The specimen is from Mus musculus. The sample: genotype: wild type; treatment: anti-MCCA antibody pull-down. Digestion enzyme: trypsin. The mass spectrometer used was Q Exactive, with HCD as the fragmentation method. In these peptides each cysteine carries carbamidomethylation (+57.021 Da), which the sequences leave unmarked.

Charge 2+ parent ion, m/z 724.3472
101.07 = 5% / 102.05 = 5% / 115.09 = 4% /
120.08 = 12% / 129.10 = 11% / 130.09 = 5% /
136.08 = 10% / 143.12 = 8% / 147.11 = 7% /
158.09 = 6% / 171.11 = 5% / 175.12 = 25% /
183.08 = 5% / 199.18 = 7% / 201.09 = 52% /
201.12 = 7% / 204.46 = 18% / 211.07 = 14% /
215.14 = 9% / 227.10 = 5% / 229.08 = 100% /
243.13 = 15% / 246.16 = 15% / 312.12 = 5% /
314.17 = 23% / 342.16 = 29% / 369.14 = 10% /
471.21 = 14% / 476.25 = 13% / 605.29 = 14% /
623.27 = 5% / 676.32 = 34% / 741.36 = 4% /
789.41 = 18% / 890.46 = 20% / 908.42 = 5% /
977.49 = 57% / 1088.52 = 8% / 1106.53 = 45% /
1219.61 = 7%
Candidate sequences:
1. (+42.01)-DALESTLAETEAR, 85%
2. something else, 15%
Modified residues: acetylation on the N-terminus
Molecular formula: C59H98N16O26
Monoisotopic mass: 1446.6838 Da
Precursor mass error: -2.7 ppm
Share of listed intensity explained: 79%
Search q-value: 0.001
Measured neutral mass: 1446.680 Da
Stretches of unproven order: D1-A2, T10-E11
Annotated peaks: 175.12 [y1], 246.16 [y2], 476.25 [y4], 605.29 [y5], 676.32 [y6], 789.41 [y7], 890.46 [y8], 977.49 [y9], 1106.53 [y10], 1219.61 [y11], 229.08 [b2], 342.16 [b3], 471.21 [b4], 158.09 [y1-17], 1088.52 [y10-18], 211.07 [b2-18], 201.09 [a2], 314.17 [a3], 215.14 [int TL], 243.13 [int LE], 102.05 [immonium E]